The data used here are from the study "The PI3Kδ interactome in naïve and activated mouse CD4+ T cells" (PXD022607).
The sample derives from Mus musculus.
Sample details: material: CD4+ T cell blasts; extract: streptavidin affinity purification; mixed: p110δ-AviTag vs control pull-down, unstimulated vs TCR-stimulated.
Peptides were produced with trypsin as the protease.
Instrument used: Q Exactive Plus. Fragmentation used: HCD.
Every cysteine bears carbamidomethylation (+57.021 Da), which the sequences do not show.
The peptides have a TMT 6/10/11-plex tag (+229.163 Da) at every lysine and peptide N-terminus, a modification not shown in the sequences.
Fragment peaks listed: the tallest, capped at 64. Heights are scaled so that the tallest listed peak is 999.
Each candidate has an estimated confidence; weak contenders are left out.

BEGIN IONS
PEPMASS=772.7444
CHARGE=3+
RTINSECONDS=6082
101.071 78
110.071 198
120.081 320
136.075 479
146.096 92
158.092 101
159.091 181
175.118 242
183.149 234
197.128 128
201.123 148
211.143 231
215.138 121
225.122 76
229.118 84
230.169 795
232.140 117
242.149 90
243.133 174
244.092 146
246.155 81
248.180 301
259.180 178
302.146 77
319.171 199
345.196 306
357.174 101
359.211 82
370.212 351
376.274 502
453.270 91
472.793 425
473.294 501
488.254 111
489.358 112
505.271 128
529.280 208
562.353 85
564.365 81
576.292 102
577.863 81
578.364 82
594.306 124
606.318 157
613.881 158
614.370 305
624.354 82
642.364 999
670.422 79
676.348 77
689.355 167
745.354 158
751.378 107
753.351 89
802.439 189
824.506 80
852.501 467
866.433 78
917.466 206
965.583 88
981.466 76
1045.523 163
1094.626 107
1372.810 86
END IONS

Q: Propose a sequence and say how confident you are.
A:
1. DPSLPLLELQDIM[+15.9949]TSVSGR | high

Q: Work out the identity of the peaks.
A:
mz,ion
101.071,imm Q
158.092,y1-NH3
175.118,y1
230.169,tag ion
232.140,y2
302.146,y3-NH3
319.171,y3
345.196,b1
357.174,internal LQD
453.270,internal PLLE
505.271,y5
529.280,b3
606.318,y6
614.370,a4
624.354,b4-H2O
642.364,b4
689.355,y7-CH4SO
753.351,y7
802.439,y8-CH4SO
824.506,a6
852.501,b6
866.433,y8
917.466,y9-CH4SO
965.583,b7
981.466,y9
1045.523,y10-CH4SO
1094.626,b8

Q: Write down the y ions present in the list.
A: y1, y2, y3, y5, y6, y7, y8 and y9.

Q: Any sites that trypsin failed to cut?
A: Missed cleavages: none.

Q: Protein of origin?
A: Acetyl-CoA carboxylase 1 (Acaca, Q5SWU9), residues 890 to 908.